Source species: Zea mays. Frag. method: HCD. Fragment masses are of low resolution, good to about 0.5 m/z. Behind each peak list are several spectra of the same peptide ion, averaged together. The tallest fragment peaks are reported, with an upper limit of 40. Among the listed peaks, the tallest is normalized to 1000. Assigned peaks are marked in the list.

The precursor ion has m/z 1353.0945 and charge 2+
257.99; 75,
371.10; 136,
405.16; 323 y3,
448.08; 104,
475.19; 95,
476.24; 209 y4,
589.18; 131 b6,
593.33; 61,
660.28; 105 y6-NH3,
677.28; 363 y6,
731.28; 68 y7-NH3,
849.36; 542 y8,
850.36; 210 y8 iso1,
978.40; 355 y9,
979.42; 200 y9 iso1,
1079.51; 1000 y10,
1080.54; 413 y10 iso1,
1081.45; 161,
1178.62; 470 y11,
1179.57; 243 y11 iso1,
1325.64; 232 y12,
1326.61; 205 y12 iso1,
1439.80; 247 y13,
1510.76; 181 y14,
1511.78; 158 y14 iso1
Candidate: FALADAGDGM[Oxidation]DDANFVTETANSAVMR (90%)
PTMs: oxidation on M10 | Theoretical neutral mass: 2704.1745 Da | Backbone bonds with an ion: 11 of 25